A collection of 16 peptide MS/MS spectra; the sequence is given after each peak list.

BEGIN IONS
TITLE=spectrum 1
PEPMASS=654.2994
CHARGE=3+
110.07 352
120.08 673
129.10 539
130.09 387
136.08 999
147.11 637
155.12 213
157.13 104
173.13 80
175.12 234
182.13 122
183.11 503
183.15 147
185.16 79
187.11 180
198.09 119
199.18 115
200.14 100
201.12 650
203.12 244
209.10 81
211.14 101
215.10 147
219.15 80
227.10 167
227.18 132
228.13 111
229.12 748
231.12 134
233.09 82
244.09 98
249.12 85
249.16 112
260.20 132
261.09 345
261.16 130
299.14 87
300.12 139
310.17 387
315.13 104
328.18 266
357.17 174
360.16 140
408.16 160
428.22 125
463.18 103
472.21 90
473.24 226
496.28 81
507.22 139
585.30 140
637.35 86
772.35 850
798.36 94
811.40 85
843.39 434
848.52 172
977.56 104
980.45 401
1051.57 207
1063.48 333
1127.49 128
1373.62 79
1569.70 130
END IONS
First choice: LDVMEFVM(+15.99)HAPSDYYK, probability 98%
Chemical formula: C89H129N19O27S2 | Precursor mass error: +0.9 ppm | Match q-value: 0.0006
Peak annotations: imm. H 110.07, imm. F 120.08, y1-H2O+ 129.10, y1-NH3+ 130.09, imm. Y 136.08, y1+ 147.11, DV-CO internal 187.11, a2+ 201.12, VM-CO internal 203.12, HA internal 209.10, DV internal 215.10, b2+ 229.12, VM internal 231.12, ME-CO internal 233.09, ME internal 261.09, PSD internal 300.12, y2+ 310.17, b3+ 328.18, VME internal 360.16, MEF internal 408.16, PSDY internal 463.18, y3+ 473.24, VMEF internal 507.22, y6+ 772.35, y7+ 843.39, y8+ 980.45, y9-CH4SO+ 1063.48, y9+ 1127.49, b12+ 1373.62, y13-CH4SO+ 1569.70

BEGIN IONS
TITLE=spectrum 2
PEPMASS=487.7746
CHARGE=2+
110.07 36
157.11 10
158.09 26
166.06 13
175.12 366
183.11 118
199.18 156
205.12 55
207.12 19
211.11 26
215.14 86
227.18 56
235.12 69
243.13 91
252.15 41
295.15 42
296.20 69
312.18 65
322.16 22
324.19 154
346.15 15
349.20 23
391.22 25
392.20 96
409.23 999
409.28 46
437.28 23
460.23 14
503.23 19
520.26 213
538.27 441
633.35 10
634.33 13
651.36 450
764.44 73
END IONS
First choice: (-17.03)-QVIIEPHR, probability 99%
Chemical formula: C44H71N13O12 | Precursor mass error: +0.1 ppm | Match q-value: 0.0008
Peak annotations: imm. H 110.07, y1-H2O+ 157.11, y1-NH3+ 158.09, y1+ 175.12, a2+ 183.11, II-CO internal 199.18, PH-CO internal 207.12, b2+ 211.11, IE-CO internal 215.14, II internal 227.18, PH internal 235.12, IE internal 243.13, y2-NH3+ 295.15, a3+ 296.20, y2+ 312.18, b3+ 324.19, y3-H2O+ 391.22, y3-NH3+ 392.20, y3+ 409.23, a4+ 409.28, b4+ 437.28, y4-H2O+ 520.26, y4+ 538.27, y5-H2O+ 633.35, y5-NH3+ 634.33, y5+ 651.36, y6+ 764.44

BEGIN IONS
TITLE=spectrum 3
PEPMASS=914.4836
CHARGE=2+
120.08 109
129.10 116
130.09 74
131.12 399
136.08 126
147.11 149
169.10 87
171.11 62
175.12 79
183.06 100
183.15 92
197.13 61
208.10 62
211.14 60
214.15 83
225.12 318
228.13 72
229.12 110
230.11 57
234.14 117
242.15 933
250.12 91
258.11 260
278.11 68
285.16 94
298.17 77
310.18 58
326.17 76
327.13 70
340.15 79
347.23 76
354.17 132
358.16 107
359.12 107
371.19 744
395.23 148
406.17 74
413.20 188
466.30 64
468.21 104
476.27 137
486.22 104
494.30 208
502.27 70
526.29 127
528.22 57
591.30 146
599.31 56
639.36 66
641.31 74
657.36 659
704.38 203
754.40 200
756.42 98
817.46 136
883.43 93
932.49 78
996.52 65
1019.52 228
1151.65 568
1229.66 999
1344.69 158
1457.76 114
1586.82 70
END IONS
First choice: IQELDPLSDILDELSK, probability 99%
Chemical formula: C80H134N18O30 | Precursor mass error: +0.7 ppm | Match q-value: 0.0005
Peak annotations: y1-H2O+ 129.10, y1-NH3+ 130.09, y1+ 147.11, PL-CO internal 183.15, PL internal 211.14, a2+ 214.15, b2-NH3+ 225.12, LD internal 229.12, QE-CO internal 230.11, y2+ 234.14, b2+ 242.15, QE internal 258.11, PLS internal 298.17, LDP internal 326.17, ELD-H2O internal 340.15, y3+ 347.23, b3-NH3+ 354.17, ELD internal 358.16, b3+ 371.19, DPLS internal 413.20, y4+ 476.27, QELD internal 486.22, PLSDI internal 526.29, y5+ 591.30, b5+ 599.31, y6+ 704.38, y7+ 817.46, y8+ 932.49, y9+ 1019.52, y11+ 1229.66, y12+ 1344.69, y13+ 1457.76, y14+ 1586.82

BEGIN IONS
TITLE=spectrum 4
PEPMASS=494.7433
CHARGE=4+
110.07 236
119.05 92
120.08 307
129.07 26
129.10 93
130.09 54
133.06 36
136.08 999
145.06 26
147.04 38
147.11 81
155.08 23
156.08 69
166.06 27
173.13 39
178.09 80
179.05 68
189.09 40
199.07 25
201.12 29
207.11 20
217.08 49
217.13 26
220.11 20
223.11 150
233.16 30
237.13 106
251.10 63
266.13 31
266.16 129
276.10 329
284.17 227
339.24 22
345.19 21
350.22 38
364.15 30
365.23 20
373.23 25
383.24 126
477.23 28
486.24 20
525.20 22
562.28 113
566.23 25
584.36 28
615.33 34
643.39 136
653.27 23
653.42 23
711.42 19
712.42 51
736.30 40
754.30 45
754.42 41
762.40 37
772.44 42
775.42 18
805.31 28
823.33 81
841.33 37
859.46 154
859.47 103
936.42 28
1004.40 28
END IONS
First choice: YSGDQHQTSLSEFIVHK, probability 99%
Chemical formula: C87H130N24O29 | Precursor mass error: +0.3 ppm | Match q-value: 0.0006
Peak annotations: imm. H 110.07, imm. F 120.08, y1-H2O+ 129.10, y1-NH3+ 130.09, imm. Y 136.08, SG internal 145.06, y1+ 147.11, SL-CO internal 173.13, TS internal 189.09, SE-H2O internal 199.07, SL internal 201.12, SE internal 217.08, a2+ 223.11, VH internal 237.13, b2+ 251.10, QH internal 266.13, y2-H2O+ 266.16, y2+ 284.17, IVH internal 350.22, SEF internal 364.15, y3-H2O+ 365.23, y3+ 383.24, LSEF internal 477.23, y5+ 643.39, y6-H2O+ 754.42, y6+ 772.44, y7+ 859.47, b9+ 1004.40

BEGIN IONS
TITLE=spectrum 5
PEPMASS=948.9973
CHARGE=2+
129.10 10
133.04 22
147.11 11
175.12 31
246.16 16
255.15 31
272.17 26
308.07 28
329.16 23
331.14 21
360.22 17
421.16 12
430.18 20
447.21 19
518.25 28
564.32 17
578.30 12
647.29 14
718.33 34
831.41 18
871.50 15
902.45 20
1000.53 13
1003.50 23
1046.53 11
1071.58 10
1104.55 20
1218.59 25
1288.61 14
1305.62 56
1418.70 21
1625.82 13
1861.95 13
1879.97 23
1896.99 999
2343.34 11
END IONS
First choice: GRDQLQQAESAASVALPR, probability 90%
Chemical formula: C78H133N27O28 | Precursor mass error: -0.7 ppm | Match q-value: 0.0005
Peak annotations: y1+ 175.12, y2-NH3+ 255.15, y2+ 272.17, b3+ 329.16, y9+ 871.50, y11+ 1071.58, b16+ 1625.82, parent+ 1896.99

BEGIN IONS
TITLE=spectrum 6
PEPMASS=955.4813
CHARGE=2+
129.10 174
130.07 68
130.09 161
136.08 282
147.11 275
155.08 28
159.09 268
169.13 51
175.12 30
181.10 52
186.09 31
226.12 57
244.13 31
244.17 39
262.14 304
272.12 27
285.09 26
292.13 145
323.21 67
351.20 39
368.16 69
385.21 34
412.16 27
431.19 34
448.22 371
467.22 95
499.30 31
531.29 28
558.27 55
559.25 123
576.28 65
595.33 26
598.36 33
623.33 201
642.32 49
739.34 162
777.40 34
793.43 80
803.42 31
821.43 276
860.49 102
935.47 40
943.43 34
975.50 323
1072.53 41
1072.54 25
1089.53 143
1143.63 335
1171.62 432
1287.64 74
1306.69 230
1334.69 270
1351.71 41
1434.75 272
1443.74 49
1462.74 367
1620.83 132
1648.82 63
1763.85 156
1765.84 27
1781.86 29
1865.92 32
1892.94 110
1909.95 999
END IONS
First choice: (-17.03)-QAANVRPTPGPVYQWDK, probability 99%
Chemical formula: C87H128N24O25 | Precursor mass error: -0.1 ppm | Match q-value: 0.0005
Peak annotations: y1-H2O+ 129.10, y1-NH3+ 130.09, imm. Y 136.08, y1+ 147.11, a2+ 155.08, imm. W 159.09, AN internal 186.09, a3+ 226.12, y2-H2O+ 244.13, y2+ 262.14, YQ internal 292.13, PGPV internal 351.20, b4+ 368.16, y3-NH3+ 431.19, y3+ 448.22, b5+ 467.22, y4-H2O+ 558.27, y4-NH3+ 559.25, y4+ 576.28, a6+ 595.33, b6+ 623.33, PGPVYQ internal 642.32, y5+ 739.34, a8+ 793.43, b8-H2O+ 803.42, b8+ 821.43, y7+ 935.47, b10+ 975.50, b11+ 1072.54, y9+ 1089.53, a12+ 1143.63, b12+ 1171.62, y11+ 1287.64, a13+ 1306.69, b13+ 1334.69, a14+ 1434.75, y12+ 1443.74, b14+ 1462.74, a15+ 1620.83, b15+ 1648.82, b16+ 1763.85, parent+ 1909.95

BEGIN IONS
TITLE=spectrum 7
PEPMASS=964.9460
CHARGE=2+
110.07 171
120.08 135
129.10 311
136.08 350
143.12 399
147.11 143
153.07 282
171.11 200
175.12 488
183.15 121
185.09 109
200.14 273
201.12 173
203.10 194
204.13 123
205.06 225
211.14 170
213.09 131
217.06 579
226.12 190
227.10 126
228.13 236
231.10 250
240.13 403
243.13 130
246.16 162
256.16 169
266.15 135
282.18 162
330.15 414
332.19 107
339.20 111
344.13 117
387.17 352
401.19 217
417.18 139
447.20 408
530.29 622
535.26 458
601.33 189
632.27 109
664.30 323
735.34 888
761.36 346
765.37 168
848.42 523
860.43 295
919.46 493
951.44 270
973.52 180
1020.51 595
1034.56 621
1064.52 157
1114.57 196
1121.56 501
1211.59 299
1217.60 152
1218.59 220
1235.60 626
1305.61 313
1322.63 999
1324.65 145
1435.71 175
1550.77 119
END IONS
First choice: M(+15.99)GSSPEIFIADSESSSIR, probability 90%
Chemical formula: C80H129N21O32S | Precursor mass error: -3.0 ppm | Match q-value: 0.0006
Peak annotations: imm. F 120.08, y1+ 175.12, b2+ 205.06, y7+ 765.37, y9+ 951.44, y10+ 1064.52, y11+ 1211.59, y13-H2O+ 1435.71, y14+ 1550.77

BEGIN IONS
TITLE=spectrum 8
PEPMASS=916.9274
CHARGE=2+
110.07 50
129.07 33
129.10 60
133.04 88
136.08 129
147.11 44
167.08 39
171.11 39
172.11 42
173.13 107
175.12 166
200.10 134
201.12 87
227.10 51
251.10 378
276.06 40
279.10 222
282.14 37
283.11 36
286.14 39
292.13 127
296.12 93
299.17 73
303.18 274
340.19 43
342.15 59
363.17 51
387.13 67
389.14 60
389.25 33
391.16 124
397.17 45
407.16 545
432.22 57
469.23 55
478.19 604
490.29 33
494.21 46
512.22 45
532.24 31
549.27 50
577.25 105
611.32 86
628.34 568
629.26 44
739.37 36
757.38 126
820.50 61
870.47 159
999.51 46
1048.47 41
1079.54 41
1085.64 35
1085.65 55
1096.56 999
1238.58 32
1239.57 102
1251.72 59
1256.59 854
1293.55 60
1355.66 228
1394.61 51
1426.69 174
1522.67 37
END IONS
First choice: DYQAVC(+57.02)PELEPVEQR, probability 99%
Chemical formula: C78H121N21O28S | Precursor mass error: -0.4 ppm | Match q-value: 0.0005
Peak annotations: imm. C(cam) 133.04, imm. Y 136.08, AV internal 171.11, QA-CO internal 172.11, y1+ 175.12, QA internal 200.10, PE internal 227.10, a2+ 251.10, b2+ 279.10, YQ internal 292.13, QAV internal 299.17, y2+ 303.18, PEL internal 340.19, YQA internal 363.17, C(+57.02)PE internal 387.13, b3-H2O+ 389.14, b3+ 407.16, y3+ 432.22, PELE internal 469.23, b4+ 478.19, y5-NH3+ 611.32, y5+ 628.34, y6-H2O+ 739.37, y6+ 757.38, y7+ 870.47, y8+ 999.51, y9-NH3+ 1079.54, y9+ 1096.56, y10-H2O+ 1238.58, y10-NH3+ 1239.57, y10+ 1256.59, y11+ 1355.66, y12+ 1426.69

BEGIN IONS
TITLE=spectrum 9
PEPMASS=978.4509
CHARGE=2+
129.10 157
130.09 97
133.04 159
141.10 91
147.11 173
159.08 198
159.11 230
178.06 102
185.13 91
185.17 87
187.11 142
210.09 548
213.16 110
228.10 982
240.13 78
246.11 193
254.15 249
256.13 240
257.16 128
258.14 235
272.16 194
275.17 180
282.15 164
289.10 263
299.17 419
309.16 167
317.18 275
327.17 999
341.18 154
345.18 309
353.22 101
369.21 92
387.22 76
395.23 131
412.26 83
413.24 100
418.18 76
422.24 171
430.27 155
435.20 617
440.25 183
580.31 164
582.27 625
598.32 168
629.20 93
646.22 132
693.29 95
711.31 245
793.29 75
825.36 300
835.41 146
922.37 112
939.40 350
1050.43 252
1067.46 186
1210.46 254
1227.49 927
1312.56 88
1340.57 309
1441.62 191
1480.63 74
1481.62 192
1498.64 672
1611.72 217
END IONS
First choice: ASSVLGTIC(+57.02)QNNEFC(+57.02)QK, probability 99%
Chemical formula: C80H130N24O29S2 | Precursor mass error: -0.2 ppm | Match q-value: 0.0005
Peak annotations: y1-H2O+ 129.10, y1-NH3+ 130.09, imm. C(cam) 133.04, y1+ 147.11, b2+ 159.08, SV-CO internal 159.11, VL-CO internal 185.17, SV internal 187.11, VL internal 213.16, b3-H2O+ 228.10, b3+ 246.11, LGT-H2O internal 254.15, y2-H2O+ 257.16, y2-NH3+ 258.14, LGT internal 272.16, y2+ 275.17, C(+57.02)Q internal 289.10, a4+ 317.18, b4-H2O+ 327.17, b4+ 345.18, SSVL internal 387.22, y3-NH3+ 418.18, y3+ 435.20, b5-H2O+ 440.25, y4+ 582.27, b7-H2O+ 598.32, y5+ 711.31, y6+ 825.36, y7-NH3+ 922.37, y7+ 939.40, y8-NH3+ 1050.43, y8+ 1067.46, y9-NH3+ 1210.46, y9+ 1227.49, y10+ 1340.57, y11+ 1441.62, y12-H2O+ 1480.63, y12-NH3+ 1481.62, y12+ 1498.64, y13+ 1611.72

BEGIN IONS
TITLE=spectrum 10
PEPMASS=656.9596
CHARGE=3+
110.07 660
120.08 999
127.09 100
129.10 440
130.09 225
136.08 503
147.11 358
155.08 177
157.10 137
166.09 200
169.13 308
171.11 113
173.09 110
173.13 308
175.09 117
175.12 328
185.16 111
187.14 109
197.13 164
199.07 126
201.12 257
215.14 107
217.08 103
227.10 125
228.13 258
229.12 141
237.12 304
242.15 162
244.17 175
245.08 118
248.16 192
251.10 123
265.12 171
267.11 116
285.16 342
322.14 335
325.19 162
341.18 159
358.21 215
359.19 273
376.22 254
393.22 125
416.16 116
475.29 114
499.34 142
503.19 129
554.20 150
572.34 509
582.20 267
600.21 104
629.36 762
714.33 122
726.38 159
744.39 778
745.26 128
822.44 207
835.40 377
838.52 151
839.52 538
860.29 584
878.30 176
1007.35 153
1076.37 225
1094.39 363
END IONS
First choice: EDMSHYDFSLDGPVQTK, probability 99%
Chemical formula: C85H125N21O31S | Precursor mass error: -0.1 ppm | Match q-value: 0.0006
Peak annotations: imm. H 110.07, imm. F 120.08, GP-CO internal 127.09, y1-H2O+ 129.10, y1-NH3+ 130.09, imm. Y 136.08, y1+ 147.11, GP internal 155.08, PV-CO internal 169.13, SL-CO internal 173.13, PV internal 197.13, SL internal 201.12, a2+ 217.08, VQ internal 228.13, LD internal 229.12, b2+ 245.08, y2+ 248.16, PVQ internal 325.19, y3-H2O+ 358.21, y3-NH3+ 359.19, y3+ 376.22, HYD internal 416.16, y4+ 475.29, SHYD internal 503.19, y5+ 572.34, b5-H2O+ 582.20, b5+ 600.21, y6+ 629.36, y7-H2O+ 726.38, y7+ 744.39, b6-H2O+ 745.26, b7-H2O+ 860.29, b7+ 878.30, b8-H2O+ 1007.35, b9-H2O+ 1094.39

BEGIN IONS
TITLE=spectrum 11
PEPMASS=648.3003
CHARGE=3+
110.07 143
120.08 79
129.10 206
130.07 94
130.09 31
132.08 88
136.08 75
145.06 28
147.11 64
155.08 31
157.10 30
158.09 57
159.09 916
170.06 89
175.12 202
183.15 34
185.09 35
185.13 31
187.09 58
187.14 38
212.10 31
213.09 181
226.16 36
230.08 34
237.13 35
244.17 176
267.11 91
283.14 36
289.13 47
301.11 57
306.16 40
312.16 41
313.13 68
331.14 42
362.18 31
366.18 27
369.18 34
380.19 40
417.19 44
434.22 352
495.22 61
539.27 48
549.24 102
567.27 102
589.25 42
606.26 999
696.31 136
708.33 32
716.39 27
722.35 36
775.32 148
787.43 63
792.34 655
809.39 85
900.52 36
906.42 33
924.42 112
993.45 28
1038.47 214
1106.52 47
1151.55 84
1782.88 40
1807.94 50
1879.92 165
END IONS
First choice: GSWVHELDNLWGDQMR, probability 99%
Chemical formula: C85H123N25O26S | Precursor mass error: -0.1 ppm | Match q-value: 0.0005
Peak annotations: imm. H 110.07, b2+ 145.06, y1-NH3+ 158.09, imm. W 159.09, y1+ 175.12, DN internal 230.08, VH internal 237.13, HE internal 267.11, y2-NH3+ 289.13, GDQ internal 301.11, y2+ 306.16, b3-H2O+ 313.13, b3+ 331.14, HEL-H2O internal 362.18, VHE internal 366.18, HEL internal 380.19, y3-NH3+ 417.19, y3+ 434.22, HELD internal 495.22, a5+ 539.27, y4+ 549.24, b5+ 567.27, y5+ 606.26, b6+ 696.31, y6-NH3+ 775.32, y6+ 792.34, b7+ 809.39, b8-H2O+ 906.42, b8+ 924.42, b9+ 1038.47, b10+ 1151.55

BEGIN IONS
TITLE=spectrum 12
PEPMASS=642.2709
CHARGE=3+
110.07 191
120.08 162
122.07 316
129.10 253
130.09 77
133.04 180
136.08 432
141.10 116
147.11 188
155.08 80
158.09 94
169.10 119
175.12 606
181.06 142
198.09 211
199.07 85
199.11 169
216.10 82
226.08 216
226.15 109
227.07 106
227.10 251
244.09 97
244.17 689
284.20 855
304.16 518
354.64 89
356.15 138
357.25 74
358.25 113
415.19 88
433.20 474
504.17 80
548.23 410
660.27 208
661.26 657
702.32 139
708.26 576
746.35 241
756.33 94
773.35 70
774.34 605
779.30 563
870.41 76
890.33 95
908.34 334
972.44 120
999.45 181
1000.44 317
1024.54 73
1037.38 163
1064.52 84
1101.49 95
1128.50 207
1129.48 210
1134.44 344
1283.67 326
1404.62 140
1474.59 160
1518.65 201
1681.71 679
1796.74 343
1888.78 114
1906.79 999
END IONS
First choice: QDYDRLPEEAC(+57.02)DEER, probability 99%
Chemical formula: C77H117N23O33S | Precursor mass error: +0.2 ppm | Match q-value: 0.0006
Peak annotations: imm. C(cam) 133.04, imm. Y 136.08, y1-NH3+ 158.09, y1+ 175.12, PE-CO internal 199.11, a2+ 216.10, b2-H2O+ 226.08, b2-NH3+ 227.07, PE internal 227.10, b2+ 244.09, y2+ 304.16, y5++ 354.64, PEE internal 356.15, y3-H2O+ 415.19, y3+ 433.20, b4-H2O+ 504.17, y4+ 548.23, b5-H2O+ 660.27, b5-NH3+ 661.26, y11++ 702.32, y5+ 708.26, b6-H2O+ 773.35, b6-NH3+ 774.34, y6+ 779.30, b7-H2O+ 870.41, y7-H2O+ 890.33, y7+ 908.34, b8-H2O+ 999.45, b8-NH3+ 1000.44, y8+ 1037.38, b9-H2O+ 1128.50, b9-NH3+ 1129.48, y9+ 1134.44, b12-H2O+ 1474.59, y12+ 1518.65, y13+ 1681.71, y14+ 1796.74

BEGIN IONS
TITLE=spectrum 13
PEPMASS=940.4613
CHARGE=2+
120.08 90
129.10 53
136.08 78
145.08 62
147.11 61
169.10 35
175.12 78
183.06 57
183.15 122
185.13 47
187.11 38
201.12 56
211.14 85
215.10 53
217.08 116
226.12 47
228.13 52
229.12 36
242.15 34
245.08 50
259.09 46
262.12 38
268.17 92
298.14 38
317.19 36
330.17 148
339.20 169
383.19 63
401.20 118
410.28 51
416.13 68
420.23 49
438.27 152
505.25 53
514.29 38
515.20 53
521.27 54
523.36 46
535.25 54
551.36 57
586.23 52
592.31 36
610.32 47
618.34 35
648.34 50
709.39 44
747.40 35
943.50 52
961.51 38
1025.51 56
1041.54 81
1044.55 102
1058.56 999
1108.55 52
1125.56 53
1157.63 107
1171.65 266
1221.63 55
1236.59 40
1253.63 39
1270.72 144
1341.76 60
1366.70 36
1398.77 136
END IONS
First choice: VDEESVLTLM(+15.99)ELGWSR, probability 90%
Chemical formula: C81H130N20O29S | Precursor mass error: +2.5 ppm | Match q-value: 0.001
Peak annotations: y1+ 175.12, a2+ 187.11, b2+ 215.10, y4+ 505.25, y5+ 618.34, y8-CH4SO+ 943.50, y9-CH4SO+ 1044.55, y9+ 1108.55, y10-CH4SO+ 1157.63, y10+ 1221.63

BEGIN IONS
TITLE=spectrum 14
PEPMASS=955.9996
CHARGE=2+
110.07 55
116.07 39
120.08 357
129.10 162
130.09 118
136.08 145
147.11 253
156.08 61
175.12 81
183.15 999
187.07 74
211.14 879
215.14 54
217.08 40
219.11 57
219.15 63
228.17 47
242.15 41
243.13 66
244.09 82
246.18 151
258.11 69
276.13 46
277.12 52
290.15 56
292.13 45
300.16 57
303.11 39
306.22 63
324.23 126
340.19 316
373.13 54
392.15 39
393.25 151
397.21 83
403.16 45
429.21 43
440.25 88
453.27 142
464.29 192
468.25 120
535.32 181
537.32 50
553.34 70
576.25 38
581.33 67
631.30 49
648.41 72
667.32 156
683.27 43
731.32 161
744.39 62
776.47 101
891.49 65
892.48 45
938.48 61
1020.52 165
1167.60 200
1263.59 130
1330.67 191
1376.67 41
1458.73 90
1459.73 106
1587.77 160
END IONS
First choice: LPIEGAYFEDQLAAFVK, probability 99%
Chemical formula: C91H135N19O26 | Precursor mass error: +1.1 ppm | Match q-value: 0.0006
Peak annotations: imm. F 120.08, y1-H2O+ 129.10, y1-NH3+ 130.09, imm. Y 136.08, y1+ 147.11, a2+ 183.15, EG internal 187.07, b2+ 211.14, IE-CO internal 215.14, AF internal 219.11, y2-H2O+ 228.17, QL internal 242.15, IE internal 243.13, DQ internal 244.09, y2+ 246.18, EGA internal 258.11, FE internal 277.12, AAF internal 290.15, GAY internal 292.13, IEG internal 300.16, b3-H2O+ 306.22, b3+ 324.23, PIE internal 340.19, EDQ internal 373.13, FED internal 392.15, y3+ 393.25, PIEG internal 397.21, b4+ 453.27, y4+ 464.29, PIEGA internal 468.25, y5+ 535.32, a6+ 553.34, b6+ 581.33, y6+ 648.41, b7+ 744.39, y7+ 776.47, y8+ 891.49, y10+ 1167.60, b11+ 1263.59, y11+ 1330.67, b12+ 1376.67, y13+ 1458.73, y13+ M+1 1459.73, y14+ 1587.77

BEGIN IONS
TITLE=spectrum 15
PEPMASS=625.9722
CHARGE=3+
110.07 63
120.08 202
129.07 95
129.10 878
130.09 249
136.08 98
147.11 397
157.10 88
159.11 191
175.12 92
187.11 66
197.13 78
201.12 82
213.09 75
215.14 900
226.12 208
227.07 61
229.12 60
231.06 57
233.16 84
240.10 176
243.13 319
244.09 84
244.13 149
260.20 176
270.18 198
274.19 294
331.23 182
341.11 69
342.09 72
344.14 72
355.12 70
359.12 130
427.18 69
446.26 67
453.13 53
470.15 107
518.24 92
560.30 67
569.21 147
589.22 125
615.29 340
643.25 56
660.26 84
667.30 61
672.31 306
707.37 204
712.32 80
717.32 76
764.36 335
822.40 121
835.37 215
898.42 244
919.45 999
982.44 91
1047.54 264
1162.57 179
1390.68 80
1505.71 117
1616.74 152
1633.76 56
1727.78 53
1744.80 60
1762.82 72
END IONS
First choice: LEQDDLDKPDFNDALK, probability 99%
Chemical formula: C81H126N20O31 | Precursor mass error: +2.7 ppm | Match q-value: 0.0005
Peak annotations: imm. F 120.08, y1-H2O+ 129.10, y1-NH3+ 130.09, y1+ 147.11, DL-CO internal 201.12, PD internal 213.09, a2+ 215.14, DL internal 229.12, DD internal 231.06, b2+ 243.13, QD internal 244.09, DK internal 244.13, y2+ 260.20, y3+ 331.23, DDL internal 344.14, QDD internal 359.12, y4+ 446.26, y5+ 560.30, PDFND internal 589.22, PDFNDA internal 660.26, y6+ 707.37, y7+ 822.40, y8+ 919.45, y9+ 1047.54, y10+ 1162.57, y12+ 1390.68, y13+ 1505.71, y14-NH3+ 1616.74, y14+ 1633.76, y15-H2O+ 1744.80, y15+ 1762.82

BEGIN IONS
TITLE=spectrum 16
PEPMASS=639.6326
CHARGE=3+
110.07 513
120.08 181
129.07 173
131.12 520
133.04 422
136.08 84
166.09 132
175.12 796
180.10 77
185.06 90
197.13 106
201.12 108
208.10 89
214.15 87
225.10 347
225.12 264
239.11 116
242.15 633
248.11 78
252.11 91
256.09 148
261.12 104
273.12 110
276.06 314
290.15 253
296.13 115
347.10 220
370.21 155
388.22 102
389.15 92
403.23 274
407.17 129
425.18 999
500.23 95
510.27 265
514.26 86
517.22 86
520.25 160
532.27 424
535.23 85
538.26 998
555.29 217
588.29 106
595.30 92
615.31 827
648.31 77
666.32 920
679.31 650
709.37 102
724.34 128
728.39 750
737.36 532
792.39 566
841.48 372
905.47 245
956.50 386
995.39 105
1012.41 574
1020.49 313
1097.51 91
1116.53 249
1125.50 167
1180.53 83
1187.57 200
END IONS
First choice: HSAEIQAC(+57.02)DLLM(+15.99)EIDR, probability 99%
Chemical formula: C78H129N23O29S2 | Precursor mass error: -0.4 ppm | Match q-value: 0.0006
Peak annotations: imm. H 110.07, imm. C(cam) 133.04, y1+ 175.12, IQ-CO internal 214.15, b2+ 225.10, IQ internal 242.15, LM(+15.99) internal 261.12, y2-NH3+ 273.12, C(+57.02)D internal 276.06, y2+ 290.15, b3+ 296.13, AC(+57.02)D internal 347.10, C(+57.02)DL internal 389.15, y3+ 403.23, b4-H2O+ 407.17, b4+ 425.18, a5+ 510.27, y4-H2O+ 514.26, b5-H2O+ 520.25, y4+ 532.27, b5+ 538.26, y5-CH4SO+ 615.31, b6-H2O+ 648.31, b6+ 666.32, y5+ 679.31, a7+ 709.37, y6-CH4SO+ 728.39, b7+ 737.36, y6+ 792.39, y7-CH4SO+ 841.48, y7+ 905.47, y8-CH4SO+ 956.50, b9-NH3+ 995.39, b9+ 1012.41, a10+ 1097.51, y9-CH4SO+ 1116.53, b10+ 1125.50, y9+ 1180.53, y10-CH4SO+ 1187.57

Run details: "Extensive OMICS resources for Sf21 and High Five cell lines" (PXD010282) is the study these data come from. The study's record names Spodoptera frugiperda and Trichoplusia ni. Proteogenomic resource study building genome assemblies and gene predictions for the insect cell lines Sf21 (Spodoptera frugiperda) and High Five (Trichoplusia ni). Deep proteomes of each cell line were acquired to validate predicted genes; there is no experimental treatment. Proteins were digested with trypsin. The peak lists were processed by MaxQuant, which moves fragments of known charge to their 1+ m/z.